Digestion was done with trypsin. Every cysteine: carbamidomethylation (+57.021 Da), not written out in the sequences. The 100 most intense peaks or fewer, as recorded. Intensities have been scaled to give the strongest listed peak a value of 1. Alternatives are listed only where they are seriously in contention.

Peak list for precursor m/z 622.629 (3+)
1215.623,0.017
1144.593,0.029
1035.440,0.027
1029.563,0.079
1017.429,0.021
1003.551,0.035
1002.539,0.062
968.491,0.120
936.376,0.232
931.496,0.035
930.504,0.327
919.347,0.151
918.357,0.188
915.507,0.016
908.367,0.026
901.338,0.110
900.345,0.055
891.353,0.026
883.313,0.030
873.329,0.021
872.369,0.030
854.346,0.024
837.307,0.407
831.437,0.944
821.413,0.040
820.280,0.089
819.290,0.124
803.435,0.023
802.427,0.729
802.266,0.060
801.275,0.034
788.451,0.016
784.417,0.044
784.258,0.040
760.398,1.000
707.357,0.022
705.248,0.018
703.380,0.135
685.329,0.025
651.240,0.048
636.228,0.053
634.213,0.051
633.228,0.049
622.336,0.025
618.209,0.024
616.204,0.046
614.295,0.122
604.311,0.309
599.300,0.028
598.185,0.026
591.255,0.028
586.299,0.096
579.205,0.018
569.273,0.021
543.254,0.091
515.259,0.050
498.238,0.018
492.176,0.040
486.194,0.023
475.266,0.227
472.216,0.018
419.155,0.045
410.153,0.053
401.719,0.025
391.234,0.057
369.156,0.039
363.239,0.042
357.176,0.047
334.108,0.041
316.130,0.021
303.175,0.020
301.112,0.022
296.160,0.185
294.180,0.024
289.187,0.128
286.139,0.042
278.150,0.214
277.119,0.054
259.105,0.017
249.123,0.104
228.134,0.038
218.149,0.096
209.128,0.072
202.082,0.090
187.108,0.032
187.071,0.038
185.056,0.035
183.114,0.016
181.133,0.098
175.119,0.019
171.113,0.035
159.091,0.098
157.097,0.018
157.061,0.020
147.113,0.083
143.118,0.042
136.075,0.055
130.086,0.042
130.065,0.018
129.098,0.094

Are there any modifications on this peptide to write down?
Yes. Reportable: oxidation on M7.

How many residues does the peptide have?
Number of residues: 19.

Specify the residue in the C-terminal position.
Lysine, K.

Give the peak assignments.
y1 147.113
y2 218.149
y3 289.187
y4 475.266
y5 604.311
y6 703.380
y7 760.398
y8 831.437
y9 930.504
y10 1029.563
y11 1144.593
y12 1215.623
b2 202.082
b3 259.105
b7 651.240
b9 837.307
b10 936.376
b11 1035.440
y1-NH3 130.086
y5-H2O 586.299
b2-NH3 185.056
b6-H2O 486.194
b7-H2O 633.228
b7-NH3 634.213
b8-NH3 705.248
b9-H2O 819.290
b9-NH3 820.280
b10-CH4SO 872.369
b10-H2O 918.357
b10-NH3 919.347
b11-H2O 1017.429
int. VA-CO 143.118
int. GV 157.097
int. VA 171.113
int. AD 187.071
int. VAG 228.134
int. ADV 286.139
int. EW 316.130
int. M(ox)AD 334.108
int. AGVE 357.176
int. GVEW 472.216
W immonium 159.091

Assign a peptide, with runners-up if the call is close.
1) SNGSGTM(ox)ADVVAGVEWAAK: 99%

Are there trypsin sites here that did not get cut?
Zero missed sites.